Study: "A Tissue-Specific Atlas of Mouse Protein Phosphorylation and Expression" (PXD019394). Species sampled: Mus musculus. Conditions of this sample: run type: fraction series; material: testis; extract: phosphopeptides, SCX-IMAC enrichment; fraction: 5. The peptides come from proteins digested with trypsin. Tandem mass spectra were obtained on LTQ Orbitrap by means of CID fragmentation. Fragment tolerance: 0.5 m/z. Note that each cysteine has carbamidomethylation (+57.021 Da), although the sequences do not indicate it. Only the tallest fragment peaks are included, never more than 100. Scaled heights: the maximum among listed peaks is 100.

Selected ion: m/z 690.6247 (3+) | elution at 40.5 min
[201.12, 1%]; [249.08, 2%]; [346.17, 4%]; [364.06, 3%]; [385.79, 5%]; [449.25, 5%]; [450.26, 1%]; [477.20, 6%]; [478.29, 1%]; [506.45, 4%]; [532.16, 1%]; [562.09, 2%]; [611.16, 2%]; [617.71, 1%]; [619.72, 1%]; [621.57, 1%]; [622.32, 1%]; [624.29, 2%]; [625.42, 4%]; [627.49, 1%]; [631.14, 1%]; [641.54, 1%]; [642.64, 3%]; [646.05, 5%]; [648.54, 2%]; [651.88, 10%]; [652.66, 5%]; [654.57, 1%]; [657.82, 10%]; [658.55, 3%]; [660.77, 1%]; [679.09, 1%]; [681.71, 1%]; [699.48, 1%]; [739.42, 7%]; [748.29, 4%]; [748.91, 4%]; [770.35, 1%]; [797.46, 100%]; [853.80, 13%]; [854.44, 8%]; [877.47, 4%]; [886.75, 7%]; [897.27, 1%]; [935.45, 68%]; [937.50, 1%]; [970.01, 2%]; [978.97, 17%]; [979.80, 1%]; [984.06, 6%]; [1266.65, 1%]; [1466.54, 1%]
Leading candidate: ISYIPDEEVSS[+79.9663]PS[+79.9663]PPHR [85%]; else ISYIPDEEVS[+79.9663]SPS[+79.9663]PPHR [10%]
Modified residues: phosphorylation on S11 and phosphorylation on S13 | Calculated mass: 2068.8544 Da | Bond coverage: 5 of 16 | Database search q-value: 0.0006 | Protein match: Insulin-like growth factor 2 mRNA-binding protein 2 (Igf2bp2, Q5SF07) | Taxon: Mus musculus | Observed mass: 2068.852 Da
Marked peaks, taking the likeliest candidate:
m/z 506.45: y4
m/z 797.46: y13²⁺
m/z 853.80: y14²⁺
m/z 935.45: y15²⁺
m/z 978.97: y16²⁺
m/z 364.06: b3
m/z 477.20: b4
m/z 748.29: y13-H3PO4²⁺
m/z 886.75: y15-H3PO4²⁺
m/z 970.01: y16-H2O²⁺
m/z 346.17: b3-H2O
m/z 1466.54: b13-H3PO4
m/z 449.25: a4
m/z 657.82: parent-H3PO4³⁺
m/z 478.29: b4 isotope